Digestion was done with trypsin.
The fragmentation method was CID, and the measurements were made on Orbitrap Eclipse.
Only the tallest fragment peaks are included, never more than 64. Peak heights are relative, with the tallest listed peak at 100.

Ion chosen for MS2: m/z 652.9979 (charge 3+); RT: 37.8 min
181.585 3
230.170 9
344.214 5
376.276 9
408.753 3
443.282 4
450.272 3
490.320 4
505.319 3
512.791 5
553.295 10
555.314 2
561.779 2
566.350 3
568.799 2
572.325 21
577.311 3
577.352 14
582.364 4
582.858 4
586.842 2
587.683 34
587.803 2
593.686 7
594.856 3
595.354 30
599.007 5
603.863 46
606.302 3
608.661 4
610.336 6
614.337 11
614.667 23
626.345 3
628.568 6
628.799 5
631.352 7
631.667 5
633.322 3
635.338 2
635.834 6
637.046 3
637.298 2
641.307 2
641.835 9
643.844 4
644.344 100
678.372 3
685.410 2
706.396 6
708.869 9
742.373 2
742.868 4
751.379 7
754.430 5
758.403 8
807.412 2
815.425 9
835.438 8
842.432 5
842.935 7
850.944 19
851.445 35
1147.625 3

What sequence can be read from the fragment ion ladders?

The neutral mass calculated from the precursor m/z 652.9979 and charge 3+ is 1955.972 Da.

y series, read from the C-terminus, starting from water plus a proton (19.018):
y1 376.276: +357.258 = K(+229.16)
y2 490.320: +114.044 = N
y3 577.352: +87.032 = S
y4 706.396: +129.044 = E
y5 835.438: +129.042 = E
MH+ exceeds the last y ion by 1121.54, corresponding to a stretch that the mass alone does not identify

Reading the b ions from the N-terminus, with a proton (1.007) as the start:
b1 344.214: +343.207 = N with the terminal +229.16
b2 443.282: +99.068 = V
b3 572.325: +129.043 = E
b4 685.410: +113.085 = L/I

Across the two ladders, b 685.410 to the complement of y 835.438: 437.14 = a stretch that the mass alone does not identify

From these steps alone: (+229.16)-NVEL[gap 437.14]EESNK(+229.16). Mass does not tell L from I, so L stands for either.

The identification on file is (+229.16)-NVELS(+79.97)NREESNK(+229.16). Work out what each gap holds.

S(+79.97)NR weighs 437.142, for the gap of 437.14.
Calculated mass 1955.972 Da; observed 1955.972 Da.

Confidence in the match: almost certain
Peaks accounted for:
m/z 376.276: y1
m/z 490.320: y2
m/z 577.352: y3
m/z 706.396: y4
m/z 835.438: y5
m/z 553.295: y7++
m/z 344.214: b1
m/z 443.282: b2
m/z 572.325: b3
m/z 685.410: b4
m/z 561.779: b7++
m/z 587.803: y8-H3PO4++
m/z 644.344: y9-H3PO4++
m/z 708.869: y10-H3PO4++
m/z 758.403: y11-H3PO4++
m/z 754.430: b5-H3PO4
m/z 512.791: b7-H3PO4++
m/z 577.311: b8-H3PO4++
m/z 641.835: b9-H3PO4++
m/z 742.373: b11-H3PO4++
m/z 230.170: cleaved tag